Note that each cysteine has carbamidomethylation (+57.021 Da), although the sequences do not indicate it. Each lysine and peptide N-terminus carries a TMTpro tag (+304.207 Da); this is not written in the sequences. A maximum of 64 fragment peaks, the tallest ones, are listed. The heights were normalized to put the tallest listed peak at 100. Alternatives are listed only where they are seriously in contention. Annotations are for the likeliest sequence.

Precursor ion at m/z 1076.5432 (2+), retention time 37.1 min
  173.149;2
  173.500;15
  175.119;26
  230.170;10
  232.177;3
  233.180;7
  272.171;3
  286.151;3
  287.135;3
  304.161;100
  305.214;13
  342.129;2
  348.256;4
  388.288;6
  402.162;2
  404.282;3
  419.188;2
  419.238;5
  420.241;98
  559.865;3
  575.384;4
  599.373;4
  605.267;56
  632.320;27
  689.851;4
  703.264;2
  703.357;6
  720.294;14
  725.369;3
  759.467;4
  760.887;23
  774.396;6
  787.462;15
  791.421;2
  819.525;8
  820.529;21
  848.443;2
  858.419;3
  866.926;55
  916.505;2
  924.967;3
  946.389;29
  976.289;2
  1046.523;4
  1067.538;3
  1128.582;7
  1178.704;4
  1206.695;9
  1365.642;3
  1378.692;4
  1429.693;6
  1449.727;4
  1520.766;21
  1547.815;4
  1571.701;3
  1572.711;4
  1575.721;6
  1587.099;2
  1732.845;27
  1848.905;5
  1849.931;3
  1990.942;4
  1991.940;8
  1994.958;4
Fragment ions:
175.119 y1
286.151 y2-H2O
287.135 y2-NH3
304.161 y2
305.214 tag ion
342.129 internal-PED
402.162 y3-NH3
419.188 y3
420.241 b1
575.384 internal-AAK
605.267 y4
632.320 b3
689.851 y8++
703.264 y5-NH3
703.357 b4
720.294 y5
725.369 y9++
760.887 y10++
774.396 b5
787.462 internal-PDAAK
858.419 y12-NH3++
866.926 y12++
924.967 b11++
946.389 y7
1067.538 prec-H2O++
1178.704 a6
1206.695 b6
1378.692 y8
1449.727 y9
1520.766 y10
1547.815 b9
1732.845 y12
Best hit: DPDAAKPEDWDER
Confidence: very high
PTMs: only the fixed ones
Molecular formula: C81[13C]14H144N20[15N]4O32
Mass error: -0.5 ppm
Matched intensity: 78%
Cleavages seen: 10 of 12
Measured neutral mass: 2151.072 Da
Order not fixed by the main ion series: P2-D3, P7-E8

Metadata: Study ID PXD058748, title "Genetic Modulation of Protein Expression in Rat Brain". Sample source (organism): Rattus norvegicus. Sample conditions: material: whole brain. Enzyme: trypsin. Setup: Orbitrap Fusion, HCD.